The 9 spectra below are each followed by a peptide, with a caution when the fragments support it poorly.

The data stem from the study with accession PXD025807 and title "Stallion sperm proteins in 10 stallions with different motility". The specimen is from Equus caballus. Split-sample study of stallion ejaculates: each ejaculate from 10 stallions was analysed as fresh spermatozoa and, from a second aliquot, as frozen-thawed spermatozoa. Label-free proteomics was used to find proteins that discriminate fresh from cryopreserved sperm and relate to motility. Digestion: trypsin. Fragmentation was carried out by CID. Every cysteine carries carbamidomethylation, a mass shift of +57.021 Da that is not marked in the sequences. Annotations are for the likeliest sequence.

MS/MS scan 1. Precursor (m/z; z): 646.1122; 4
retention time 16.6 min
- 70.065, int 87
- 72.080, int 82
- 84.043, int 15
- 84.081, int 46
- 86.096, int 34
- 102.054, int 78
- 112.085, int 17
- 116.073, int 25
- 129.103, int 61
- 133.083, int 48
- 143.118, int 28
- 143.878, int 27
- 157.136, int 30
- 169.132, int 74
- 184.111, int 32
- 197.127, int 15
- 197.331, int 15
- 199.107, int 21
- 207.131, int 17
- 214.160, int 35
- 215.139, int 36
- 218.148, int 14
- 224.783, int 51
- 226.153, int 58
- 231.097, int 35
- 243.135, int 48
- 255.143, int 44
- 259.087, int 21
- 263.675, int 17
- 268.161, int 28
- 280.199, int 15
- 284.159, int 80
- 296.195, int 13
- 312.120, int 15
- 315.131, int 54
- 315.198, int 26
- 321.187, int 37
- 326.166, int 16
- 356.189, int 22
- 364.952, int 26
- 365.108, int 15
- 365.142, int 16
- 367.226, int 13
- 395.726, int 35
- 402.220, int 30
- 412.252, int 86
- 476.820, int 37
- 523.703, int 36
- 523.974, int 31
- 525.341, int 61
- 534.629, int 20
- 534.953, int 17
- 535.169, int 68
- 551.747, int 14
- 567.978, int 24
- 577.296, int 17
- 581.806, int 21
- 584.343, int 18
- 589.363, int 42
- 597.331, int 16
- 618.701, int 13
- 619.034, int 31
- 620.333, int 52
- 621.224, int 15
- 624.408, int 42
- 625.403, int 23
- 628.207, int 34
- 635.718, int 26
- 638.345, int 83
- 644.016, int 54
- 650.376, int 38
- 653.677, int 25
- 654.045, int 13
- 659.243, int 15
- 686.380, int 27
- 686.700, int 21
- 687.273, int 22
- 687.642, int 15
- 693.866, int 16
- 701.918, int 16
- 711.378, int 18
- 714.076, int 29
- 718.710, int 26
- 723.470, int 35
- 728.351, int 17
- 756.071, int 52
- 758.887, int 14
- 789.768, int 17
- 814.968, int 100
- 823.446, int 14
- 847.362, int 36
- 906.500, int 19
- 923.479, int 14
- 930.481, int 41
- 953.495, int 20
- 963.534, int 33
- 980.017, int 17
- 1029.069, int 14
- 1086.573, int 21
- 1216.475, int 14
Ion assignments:
814.968  y15 2+
70.065  P immonium
412.252  y4
72.080  V immonium
102.054  E immonium
525.341  y5
129.103  y1-H2O
620.333  b16 3+
243.135  b2
84.081  K-NH3 immonium
624.408  y6
215.139  a2
723.470  y7
86.096  L/I immonium
963.534  y9-H2O
686.380  b18 3+
315.198  y3
953.495  b8
728.351  b6
701.918  y13 2+
693.866  b12-H2O 2+
84.043  E-H2O immonium
218.148  y2
1029.069  b18 2+
823.446  y22 3+
618.701  y17 3+
Leading candidate: IEAEREPKPEPKPVEEVVLPPAK (prob. 99%)
Theoretical neutral mass: 2580.4163 Da
Share of listed intensity explained: 34%
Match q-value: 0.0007

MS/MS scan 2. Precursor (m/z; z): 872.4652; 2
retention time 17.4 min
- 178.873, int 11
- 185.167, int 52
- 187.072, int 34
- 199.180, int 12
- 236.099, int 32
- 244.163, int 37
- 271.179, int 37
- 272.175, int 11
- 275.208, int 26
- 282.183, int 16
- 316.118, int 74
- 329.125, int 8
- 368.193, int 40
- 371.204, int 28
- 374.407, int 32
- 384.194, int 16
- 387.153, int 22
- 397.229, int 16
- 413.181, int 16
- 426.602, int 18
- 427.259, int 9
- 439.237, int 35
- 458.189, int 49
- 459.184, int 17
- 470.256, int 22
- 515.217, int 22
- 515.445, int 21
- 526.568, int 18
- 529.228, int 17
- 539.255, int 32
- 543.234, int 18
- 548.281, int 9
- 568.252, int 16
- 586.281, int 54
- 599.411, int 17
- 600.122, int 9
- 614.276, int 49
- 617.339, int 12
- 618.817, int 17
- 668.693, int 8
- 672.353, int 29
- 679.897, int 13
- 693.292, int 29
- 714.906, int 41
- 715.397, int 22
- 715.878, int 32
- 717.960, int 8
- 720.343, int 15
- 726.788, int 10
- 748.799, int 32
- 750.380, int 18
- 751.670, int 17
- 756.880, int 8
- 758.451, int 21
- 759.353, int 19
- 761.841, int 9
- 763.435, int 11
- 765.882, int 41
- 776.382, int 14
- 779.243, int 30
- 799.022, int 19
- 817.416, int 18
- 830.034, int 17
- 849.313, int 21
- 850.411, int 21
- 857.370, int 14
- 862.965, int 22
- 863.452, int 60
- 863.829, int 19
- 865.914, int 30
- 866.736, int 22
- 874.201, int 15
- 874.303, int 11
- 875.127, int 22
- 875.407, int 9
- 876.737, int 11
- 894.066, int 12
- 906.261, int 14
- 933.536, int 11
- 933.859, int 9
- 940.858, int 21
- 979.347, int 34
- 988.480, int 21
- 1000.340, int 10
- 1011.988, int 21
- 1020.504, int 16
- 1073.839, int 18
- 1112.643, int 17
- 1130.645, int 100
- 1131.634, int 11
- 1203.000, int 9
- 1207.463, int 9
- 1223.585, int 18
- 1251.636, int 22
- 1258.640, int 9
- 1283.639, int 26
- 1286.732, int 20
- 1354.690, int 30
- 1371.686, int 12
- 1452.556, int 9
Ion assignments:
1130.645  y11
316.118  b3
863.452  parent-H2O 2+
586.281  a7
458.189  b5
614.276  b7
714.906  y15 2+
187.072  b2
1354.690  b15
275.208  y2
515.217  b6
387.153  b4
1286.732  y13
1223.585  b14-H2O
1112.643  y11-H2O
Leading candidate: DAEAAGVGTPLSTAIDKK (prob. 90%)
Theoretical neutral mass: 1742.9050 Da
Share of listed intensity explained: 28%
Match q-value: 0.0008

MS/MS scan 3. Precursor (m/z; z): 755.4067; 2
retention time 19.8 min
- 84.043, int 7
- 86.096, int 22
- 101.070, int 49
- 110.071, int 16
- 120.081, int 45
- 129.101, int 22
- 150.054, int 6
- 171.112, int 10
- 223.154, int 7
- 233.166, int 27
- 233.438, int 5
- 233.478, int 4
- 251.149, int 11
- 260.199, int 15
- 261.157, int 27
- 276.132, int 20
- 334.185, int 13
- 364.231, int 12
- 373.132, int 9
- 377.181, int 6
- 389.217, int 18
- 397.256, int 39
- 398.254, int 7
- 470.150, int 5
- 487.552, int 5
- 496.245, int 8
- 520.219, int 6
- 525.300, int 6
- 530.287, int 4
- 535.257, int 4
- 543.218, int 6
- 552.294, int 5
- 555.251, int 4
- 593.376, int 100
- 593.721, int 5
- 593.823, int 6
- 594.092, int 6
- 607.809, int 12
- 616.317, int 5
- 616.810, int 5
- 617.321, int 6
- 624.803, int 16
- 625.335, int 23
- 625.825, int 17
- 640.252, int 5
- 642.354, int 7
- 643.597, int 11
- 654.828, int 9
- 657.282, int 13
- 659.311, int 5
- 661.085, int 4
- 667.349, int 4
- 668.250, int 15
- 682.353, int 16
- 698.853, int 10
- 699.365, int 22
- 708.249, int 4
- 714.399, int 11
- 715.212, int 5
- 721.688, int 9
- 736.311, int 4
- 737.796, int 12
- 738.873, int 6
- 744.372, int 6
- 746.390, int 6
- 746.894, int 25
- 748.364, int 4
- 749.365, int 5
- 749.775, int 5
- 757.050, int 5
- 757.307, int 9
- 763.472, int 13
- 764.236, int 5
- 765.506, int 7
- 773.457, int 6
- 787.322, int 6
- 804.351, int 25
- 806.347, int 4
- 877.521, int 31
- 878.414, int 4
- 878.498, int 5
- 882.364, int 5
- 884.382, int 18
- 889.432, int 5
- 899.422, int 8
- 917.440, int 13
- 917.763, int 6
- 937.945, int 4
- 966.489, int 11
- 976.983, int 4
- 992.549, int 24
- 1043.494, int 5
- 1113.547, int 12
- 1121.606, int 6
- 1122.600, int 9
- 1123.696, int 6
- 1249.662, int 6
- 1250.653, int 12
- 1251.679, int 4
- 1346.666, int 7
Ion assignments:
593.376  y5
101.070  Q immonium
120.081  F immonium
397.256  y3
877.521  y8
233.166  a2
261.157  b2
746.894  parent-NH3 2+
804.351  b7
992.549  y9
625.335  y11 2+
86.096  L/I immonium
129.101  y1-H2O
276.132  int. FQ
389.217  b3
682.353  b12 2+
110.071  H immonium
260.199  y2
763.472  y7
917.440  b8
334.185  int. PVH
1113.547  b10
251.149  int. HL
171.112  int. GI
698.853  y12 2+
373.132  int. QED
1122.600  y10 isotope
899.422  b8-H2O
223.154  int. HL-CO
1346.666  b12-NH3
84.043  E-H2O immonium
1121.606  y10
746.390  parent-H2O 2+
1249.662  y11
787.322  b7-NH3
552.294  y10-H2O 2+
616.810  b11-H2O 2+
616.317  y11-H2O 2+
Leading candidate: LFQEDNGIPVHLK (prob. 99%)
Theoretical neutral mass: 1508.7987 Da
Share of listed intensity explained: 61%
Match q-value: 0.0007

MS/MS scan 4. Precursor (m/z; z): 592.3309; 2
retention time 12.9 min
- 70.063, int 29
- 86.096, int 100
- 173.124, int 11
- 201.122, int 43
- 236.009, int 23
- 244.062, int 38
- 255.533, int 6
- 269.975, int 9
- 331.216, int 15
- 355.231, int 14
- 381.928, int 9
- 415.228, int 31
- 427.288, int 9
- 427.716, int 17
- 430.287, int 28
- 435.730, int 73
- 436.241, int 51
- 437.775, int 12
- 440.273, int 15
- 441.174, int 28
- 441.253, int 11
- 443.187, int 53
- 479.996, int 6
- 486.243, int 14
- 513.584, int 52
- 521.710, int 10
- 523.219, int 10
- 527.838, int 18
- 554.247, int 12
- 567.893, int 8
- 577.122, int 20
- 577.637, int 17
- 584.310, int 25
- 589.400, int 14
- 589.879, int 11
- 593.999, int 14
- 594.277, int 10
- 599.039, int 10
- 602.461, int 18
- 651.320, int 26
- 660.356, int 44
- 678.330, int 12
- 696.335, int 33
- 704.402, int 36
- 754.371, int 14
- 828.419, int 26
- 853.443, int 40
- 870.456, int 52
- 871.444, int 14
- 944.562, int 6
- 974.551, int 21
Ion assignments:
86.096  L/I immonium
435.730  y7 2+
443.187  int. NNDV
870.456  y7
201.122  b2
853.443  b8
70.063  P immonium
441.174  int. PNND
430.287  y3
331.216  y2
754.371  b7
Leading candidate: SLIPNNDVRR (prob. 90%)
Theoretical neutral mass: 1182.6469 Da
Share of listed intensity explained: 39%
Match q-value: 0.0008

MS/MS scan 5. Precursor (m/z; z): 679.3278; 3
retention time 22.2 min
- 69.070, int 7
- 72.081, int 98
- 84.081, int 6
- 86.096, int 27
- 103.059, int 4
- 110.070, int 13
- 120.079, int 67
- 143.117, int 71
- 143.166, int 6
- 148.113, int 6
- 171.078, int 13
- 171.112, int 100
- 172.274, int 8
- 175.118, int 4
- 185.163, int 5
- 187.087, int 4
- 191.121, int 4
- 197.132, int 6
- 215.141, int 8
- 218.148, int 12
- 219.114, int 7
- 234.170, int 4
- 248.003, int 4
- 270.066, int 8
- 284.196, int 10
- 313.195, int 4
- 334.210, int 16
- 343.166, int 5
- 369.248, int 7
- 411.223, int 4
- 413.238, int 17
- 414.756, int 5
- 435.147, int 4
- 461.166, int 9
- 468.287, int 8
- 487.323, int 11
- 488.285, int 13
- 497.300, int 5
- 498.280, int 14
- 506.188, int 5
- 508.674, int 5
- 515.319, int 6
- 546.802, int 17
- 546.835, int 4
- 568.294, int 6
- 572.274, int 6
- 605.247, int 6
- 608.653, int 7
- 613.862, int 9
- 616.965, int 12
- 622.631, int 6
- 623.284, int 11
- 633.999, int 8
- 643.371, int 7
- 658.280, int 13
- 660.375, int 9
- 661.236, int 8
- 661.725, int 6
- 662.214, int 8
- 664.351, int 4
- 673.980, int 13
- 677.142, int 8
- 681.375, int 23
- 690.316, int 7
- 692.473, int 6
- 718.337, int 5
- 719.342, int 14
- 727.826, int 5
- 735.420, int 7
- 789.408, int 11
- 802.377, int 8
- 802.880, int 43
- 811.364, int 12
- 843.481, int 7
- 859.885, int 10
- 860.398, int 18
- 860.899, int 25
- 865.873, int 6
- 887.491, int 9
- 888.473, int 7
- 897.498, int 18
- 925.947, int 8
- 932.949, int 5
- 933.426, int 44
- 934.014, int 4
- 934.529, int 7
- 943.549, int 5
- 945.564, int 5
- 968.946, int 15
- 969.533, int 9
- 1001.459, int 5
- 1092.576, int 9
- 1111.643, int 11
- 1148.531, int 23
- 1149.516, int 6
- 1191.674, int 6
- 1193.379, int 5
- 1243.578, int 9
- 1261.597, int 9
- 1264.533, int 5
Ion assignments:
171.112  b2
72.081  V immonium
143.117  a2
120.079  F immonium
933.426  y17 2+
86.096  L/I immonium
1148.531  y10
968.946  y18 2+
110.070  H immonium
658.280  b7-H2O
218.148  y2
859.885  y16 2+
284.196  int. AVL
1243.578  y11-H2O
1261.597  y11
802.377  y15 2+
468.287  y4
605.247  b6
84.081  K-NH3 immonium
1001.459  y9
435.147  int. FDGD
Leading candidate: VAFDGDAVLFSDESDHIAK (prob. 99%)
Theoretical neutral mass: 2034.9535 Da
Share of listed intensity explained: 45%
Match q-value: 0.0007

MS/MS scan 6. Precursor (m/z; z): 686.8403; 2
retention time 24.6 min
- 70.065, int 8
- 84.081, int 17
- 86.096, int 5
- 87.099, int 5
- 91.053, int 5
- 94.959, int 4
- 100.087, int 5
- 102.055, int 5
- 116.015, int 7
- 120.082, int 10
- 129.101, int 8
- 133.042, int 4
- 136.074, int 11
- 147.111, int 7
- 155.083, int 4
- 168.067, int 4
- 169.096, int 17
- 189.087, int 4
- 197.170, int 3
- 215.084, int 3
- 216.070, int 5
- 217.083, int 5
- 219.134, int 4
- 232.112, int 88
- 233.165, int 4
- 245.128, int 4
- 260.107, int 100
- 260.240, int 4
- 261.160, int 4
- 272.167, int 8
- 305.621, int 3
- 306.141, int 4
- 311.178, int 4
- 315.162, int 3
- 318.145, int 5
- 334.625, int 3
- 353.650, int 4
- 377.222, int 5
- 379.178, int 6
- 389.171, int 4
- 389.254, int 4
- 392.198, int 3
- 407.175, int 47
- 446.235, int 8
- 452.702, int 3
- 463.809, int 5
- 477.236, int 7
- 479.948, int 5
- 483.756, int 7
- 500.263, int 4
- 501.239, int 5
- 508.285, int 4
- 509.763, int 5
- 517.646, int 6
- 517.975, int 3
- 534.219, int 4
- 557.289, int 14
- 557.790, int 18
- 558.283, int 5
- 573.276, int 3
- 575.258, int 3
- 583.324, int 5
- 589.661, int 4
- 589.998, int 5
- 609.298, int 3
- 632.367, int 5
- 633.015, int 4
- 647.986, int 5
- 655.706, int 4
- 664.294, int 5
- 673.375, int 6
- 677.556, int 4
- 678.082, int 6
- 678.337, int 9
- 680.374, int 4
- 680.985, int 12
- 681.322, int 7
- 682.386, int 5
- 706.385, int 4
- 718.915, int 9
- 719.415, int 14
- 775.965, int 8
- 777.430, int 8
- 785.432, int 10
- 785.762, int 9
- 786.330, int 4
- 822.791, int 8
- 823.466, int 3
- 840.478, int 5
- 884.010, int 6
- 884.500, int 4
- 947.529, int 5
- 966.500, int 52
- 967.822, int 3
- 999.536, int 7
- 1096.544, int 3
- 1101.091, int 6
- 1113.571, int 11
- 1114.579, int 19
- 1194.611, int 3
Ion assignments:
260.107  b2
232.112  a2
966.500  y8
407.175  b3
557.790  y9 2+ isotope
84.081  K-NH3 immonium
557.289  y9 2+
1113.571  y9
136.074  Y immonium
120.082  F immonium
70.065  P immonium
129.101  y1-H2O
446.235  y4
147.111  y1
483.756  y8 2+
379.178  a3
86.096  L/I immonium
233.165  int. FI-CO
133.042  a1
245.128  int. FP
261.160  int. FI
609.298  y5
315.162  y3-NH3
392.198  int. FPF
1096.544  y9-NH3
Leading candidate: CVFPFIYNGQK (prob. 95%)
Theoretical neutral mass: 1371.6645 Da
Share of listed intensity explained: 52%
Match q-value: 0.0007

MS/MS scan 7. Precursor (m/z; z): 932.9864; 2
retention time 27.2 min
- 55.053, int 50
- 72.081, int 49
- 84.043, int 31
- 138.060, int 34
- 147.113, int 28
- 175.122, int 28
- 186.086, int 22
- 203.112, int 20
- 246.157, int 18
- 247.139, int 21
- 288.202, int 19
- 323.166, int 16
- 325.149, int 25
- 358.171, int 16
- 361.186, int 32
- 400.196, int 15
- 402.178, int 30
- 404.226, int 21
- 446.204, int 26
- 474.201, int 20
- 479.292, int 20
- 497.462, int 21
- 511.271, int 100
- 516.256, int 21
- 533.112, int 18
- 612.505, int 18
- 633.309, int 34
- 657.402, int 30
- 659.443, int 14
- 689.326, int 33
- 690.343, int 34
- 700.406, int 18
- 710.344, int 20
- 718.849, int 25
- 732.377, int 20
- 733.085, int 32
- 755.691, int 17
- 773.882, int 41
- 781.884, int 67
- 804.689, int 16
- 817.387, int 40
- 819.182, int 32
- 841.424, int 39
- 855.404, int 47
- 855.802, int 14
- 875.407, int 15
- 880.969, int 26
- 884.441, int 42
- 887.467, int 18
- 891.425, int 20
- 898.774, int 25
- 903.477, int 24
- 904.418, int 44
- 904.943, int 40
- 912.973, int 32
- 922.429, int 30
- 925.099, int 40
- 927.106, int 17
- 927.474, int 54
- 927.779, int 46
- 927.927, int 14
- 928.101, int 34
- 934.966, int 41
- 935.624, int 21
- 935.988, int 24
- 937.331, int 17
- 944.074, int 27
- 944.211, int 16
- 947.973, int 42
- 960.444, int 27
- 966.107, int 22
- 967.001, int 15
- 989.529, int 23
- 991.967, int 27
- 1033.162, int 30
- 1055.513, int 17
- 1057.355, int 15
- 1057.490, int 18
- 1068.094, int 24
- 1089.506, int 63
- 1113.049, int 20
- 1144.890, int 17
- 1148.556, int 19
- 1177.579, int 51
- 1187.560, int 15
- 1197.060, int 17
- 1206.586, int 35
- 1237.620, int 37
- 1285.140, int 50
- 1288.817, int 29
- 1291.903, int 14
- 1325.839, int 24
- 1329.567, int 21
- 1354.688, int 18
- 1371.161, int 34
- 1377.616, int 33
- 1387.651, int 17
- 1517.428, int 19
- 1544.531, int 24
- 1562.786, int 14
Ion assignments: none
Leading candidate: unidentified

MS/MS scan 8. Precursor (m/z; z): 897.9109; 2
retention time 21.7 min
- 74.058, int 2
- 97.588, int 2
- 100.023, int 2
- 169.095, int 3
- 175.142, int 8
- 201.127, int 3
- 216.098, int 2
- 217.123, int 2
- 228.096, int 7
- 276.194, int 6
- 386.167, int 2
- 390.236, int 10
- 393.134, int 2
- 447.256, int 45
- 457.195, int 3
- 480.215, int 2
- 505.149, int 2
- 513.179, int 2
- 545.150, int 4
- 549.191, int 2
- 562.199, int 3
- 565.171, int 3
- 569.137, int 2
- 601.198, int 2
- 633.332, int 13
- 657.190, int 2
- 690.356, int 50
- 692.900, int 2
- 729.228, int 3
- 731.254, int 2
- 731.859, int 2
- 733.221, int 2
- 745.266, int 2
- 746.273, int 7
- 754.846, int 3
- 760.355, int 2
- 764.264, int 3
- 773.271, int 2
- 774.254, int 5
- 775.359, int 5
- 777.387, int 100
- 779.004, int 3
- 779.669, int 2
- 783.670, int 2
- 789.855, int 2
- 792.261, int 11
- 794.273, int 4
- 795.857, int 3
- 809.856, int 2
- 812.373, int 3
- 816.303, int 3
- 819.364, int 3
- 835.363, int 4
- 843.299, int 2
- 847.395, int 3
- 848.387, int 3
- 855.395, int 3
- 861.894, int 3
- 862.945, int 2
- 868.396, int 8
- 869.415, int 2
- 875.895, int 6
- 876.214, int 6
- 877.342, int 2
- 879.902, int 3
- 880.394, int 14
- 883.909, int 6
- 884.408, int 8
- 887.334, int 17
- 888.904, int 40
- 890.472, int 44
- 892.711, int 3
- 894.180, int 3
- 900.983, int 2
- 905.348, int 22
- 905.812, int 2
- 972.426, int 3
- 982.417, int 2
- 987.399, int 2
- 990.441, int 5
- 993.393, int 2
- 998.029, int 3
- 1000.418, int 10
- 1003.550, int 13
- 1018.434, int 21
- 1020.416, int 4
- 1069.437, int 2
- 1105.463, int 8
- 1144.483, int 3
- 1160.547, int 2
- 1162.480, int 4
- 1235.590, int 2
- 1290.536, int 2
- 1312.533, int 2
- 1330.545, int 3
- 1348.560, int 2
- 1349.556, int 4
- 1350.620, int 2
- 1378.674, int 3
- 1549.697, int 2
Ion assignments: none
Leading candidate: unknown

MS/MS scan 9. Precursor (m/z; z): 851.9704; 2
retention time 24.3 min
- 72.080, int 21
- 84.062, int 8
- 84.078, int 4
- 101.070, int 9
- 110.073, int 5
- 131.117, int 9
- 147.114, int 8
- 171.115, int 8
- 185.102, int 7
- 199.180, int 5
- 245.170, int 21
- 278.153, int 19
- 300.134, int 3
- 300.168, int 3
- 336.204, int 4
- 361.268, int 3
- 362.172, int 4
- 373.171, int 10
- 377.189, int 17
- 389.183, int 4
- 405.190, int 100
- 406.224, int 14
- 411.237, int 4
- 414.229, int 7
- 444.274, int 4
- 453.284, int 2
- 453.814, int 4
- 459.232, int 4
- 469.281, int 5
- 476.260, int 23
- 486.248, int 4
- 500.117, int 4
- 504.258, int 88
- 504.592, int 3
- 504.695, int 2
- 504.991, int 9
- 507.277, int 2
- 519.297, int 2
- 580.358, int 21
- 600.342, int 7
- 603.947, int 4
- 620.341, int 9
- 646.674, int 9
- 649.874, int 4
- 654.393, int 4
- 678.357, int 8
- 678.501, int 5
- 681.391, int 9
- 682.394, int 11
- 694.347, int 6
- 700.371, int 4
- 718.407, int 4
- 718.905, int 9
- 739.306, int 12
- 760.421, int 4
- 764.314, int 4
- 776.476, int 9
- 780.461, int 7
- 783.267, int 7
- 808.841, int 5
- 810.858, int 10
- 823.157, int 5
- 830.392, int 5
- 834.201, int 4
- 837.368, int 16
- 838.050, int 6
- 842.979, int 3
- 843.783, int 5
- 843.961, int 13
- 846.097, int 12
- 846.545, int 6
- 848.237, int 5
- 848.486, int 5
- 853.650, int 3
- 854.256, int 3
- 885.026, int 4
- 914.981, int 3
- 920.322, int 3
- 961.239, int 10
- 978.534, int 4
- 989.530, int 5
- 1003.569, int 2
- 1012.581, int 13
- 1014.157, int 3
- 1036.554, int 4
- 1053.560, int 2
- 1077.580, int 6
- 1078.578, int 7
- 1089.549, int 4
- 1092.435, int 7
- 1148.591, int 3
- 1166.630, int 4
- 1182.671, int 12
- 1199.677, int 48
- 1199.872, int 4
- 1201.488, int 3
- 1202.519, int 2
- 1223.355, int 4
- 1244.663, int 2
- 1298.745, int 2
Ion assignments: none
Leading candidate: no peptide assigned